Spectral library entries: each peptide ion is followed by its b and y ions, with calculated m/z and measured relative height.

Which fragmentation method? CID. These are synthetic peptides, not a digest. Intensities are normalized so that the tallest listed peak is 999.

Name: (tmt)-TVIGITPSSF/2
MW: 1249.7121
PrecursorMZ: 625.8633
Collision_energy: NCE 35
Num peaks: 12
253.118 20 y2+
430.286 80 b2+
437.203 709 y4+
538.251 829 y5+
543.370 440 b3+
600.392 20 b4+
708.356 70 y7+
713.476 999 b5+
814.524 879 b6+
821.440 40 y8+
998.608 30 b8+
1085.640 20 b9+

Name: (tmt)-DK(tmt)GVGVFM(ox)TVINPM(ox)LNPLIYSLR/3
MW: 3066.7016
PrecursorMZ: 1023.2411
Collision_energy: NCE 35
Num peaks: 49
345.197 53 b1+
375.235 53 y3+
458.287 79 b5++
507.821 26 b6++
538.298 131 y4+
581.355 53 b7++
618.344 26 y10++
651.382 79 y5+
654.873 79 b8++
666.871 263 y11++
705.397 131 b9++
723.892 79 y12++
754.931 368 b10++
764.466 26 y6+
780.434 79 y13++
811.473 447 b11++
829.969 79 y14++
858.545 79 b4+
861.519 210 y7+
868.495 868 b12++
880.492 53 y15++
915.566 158 b5+
917.021 79 b13++
954.010 53 y16++
975.562 263 y8+
990.539 999 b14++
1014.635 79 b6+
1047.081 53 b15++
1077.078 26 y18++
1088.646 79 y9+
1104.102 237 b16++
1105.589 79 y19++
1152.628 53 b17++
1155.123 79 y20++
1161.703 53 b7+
1209.171 105 b18++
1235.682 26 y10+
1265.713 158 b19++
1332.734 394 y11+
1347.244 79 b20++
1362.263 184 y22++
1390.760 53 b21++
1409.786 26 b9+
1446.777 289 y12+
1508.855 53 b10+
1559.861 158 y13+
1621.939 53 b11+
1658.930 26 y14+
1735.982 79 b12+

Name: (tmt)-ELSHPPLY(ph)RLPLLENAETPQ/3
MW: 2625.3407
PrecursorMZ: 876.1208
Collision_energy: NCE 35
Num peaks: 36
244.129 10 y2+
345.177 100 y3+
359.213 20 b1+
445.750 10 b6++
472.297 30 b2+
502.292 20 b7++
545.257 70 y5+
559.329 50 b3+
623.807 20 b8++
659.299 30 y6+
690.878 30 y12++
696.388 460 b4+
701.858 90 b9++
758.400 529 b10++
788.342 120 y7+
793.441 100 b5+
806.926 120 b11++
812.393 70 y13++
863.468 290 b12++
901.426 30 y8+
917.461 30 y15++
920.010 949 b13++
965.987 450 y16++
984.531 569 b14++
1003.577 40 b7+
1014.510 30 y9+
1041.553 390 b15++
1077.072 410 b16++
1078.033 100 y18++
1111.563 100 y10+
1134.575 250 y19++
1141.593 999 b17++
1192.117 799 b18++
1224.647 30 y11+
1402.708 10 b9+
1515.792 20 b10+

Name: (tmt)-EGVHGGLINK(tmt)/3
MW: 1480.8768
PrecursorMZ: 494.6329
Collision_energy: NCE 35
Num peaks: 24
302.205 30 y3++
326.684 220 b4++
355.195 260 b5++
359.213 30 b1+
376.276 440 y1+
383.706 629 b6++
387.258 20 y5++
415.768 30 y6++
416.234 60 b2+
440.248 999 b7++
490.319 120 y2+
496.790 20 b8++
515.303 200 b3+
533.832 20 y8++
553.811 250 b9++
562.343 170 y9++
603.403 490 y3+
652.362 180 b4+
709.383 130 b5+
716.487 60 y4+
766.405 20 b6+
773.508 60 y5+
830.530 120 y6+
879.489 20 b7+

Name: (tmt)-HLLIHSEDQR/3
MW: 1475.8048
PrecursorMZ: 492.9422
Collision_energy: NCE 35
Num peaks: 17
175.119 10 y1+
297.202 20 b3++
303.178 420 y2+
367.229 20 b1+
386.173 50 y6++
422.274 110 b5++
442.715 20 y7++
465.790 80 b6++
480.313 50 b2+
530.311 30 b7++
547.247 20 y4+
587.825 999 b8++
593.397 90 b3+
634.279 120 y5+
651.854 20 b9++
706.481 150 b4+
771.338 40 y6+

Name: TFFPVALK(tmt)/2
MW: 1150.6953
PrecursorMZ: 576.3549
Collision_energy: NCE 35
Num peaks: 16
249.123 180 b2+
330.236 10 y4++
376.276 769 y1+
378.763 589 y5++
396.192 260 b3+
452.297 999 y6++
489.360 320 y2+
493.245 60 b4+
525.831 30 y7++
560.397 440 y3+
592.313 160 b5+
659.465 40 y4+
663.350 210 b6+
756.518 509 y5+
776.434 370 b7+
903.586 120 y6+

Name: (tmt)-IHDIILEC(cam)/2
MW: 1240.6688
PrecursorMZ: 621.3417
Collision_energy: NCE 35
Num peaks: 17
179.048 40 y1+
308.091 90 y2+
343.254 30 b1+
354.716 110 b4++
411.258 310 b5++
421.175 170 y3+
467.800 280 b6++
480.313 40 b2+
532.321 999 b7++
534.259 120 y4+
595.340 80 b3+
647.343 20 y5+
708.424 190 b4+
821.508 470 b5+
899.429 10 y7+
934.592 500 b6+
1063.635 200 b7+

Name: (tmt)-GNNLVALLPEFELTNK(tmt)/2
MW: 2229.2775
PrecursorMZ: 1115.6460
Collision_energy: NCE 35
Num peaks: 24
376.276 110 y1+
401.235 20 b2+
490.319 50 y2+
515.278 110 b3+
591.366 60 y3+
628.362 200 b4+
704.450 100 y4+
727.430 280 b5+
798.467 360 b6+
833.493 40 y5+
911.551 539 b7+
980.561 140 y6+
1024.635 699 b8+
1206.657 999 y8+
1250.731 180 b10+
1319.741 270 y9+
1397.799 20 b11+
1432.825 110 y10+
1503.862 200 y11+
1526.842 20 b12+
1602.930 70 y12+
1639.926 20 b13+
1740.973 10 b14+
1855.016 30 b15+

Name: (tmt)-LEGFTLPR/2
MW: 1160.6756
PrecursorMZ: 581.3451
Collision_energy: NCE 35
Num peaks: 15
175.119 80 y1+
272.172 220 y2+
343.254 330 b1+
345.700 20 y6++
385.256 100 y3+
472.297 739 b2+
486.303 70 y4+
529.318 100 b3+
633.372 70 y5+
676.387 220 b4+
690.393 839 y6+
777.434 500 b5+
819.436 639 y7+
890.518 999 b6+
987.571 90 b7+

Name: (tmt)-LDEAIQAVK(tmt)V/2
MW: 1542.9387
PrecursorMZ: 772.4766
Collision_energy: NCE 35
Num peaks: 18
343.254 210 b1+
387.258 10 y5++
443.800 20 y6++
458.281 559 b2+
475.344 440 y2+
574.413 210 y3+
587.324 340 b3+
601.353 30 y9++
645.450 260 y4+
658.361 639 b4+
713.937 999 b9++
886.592 210 y6+
899.504 290 b6+
957.629 290 y7+
970.541 300 b7+
1069.609 360 b8+
1086.672 559 y8+
1201.699 240 y9+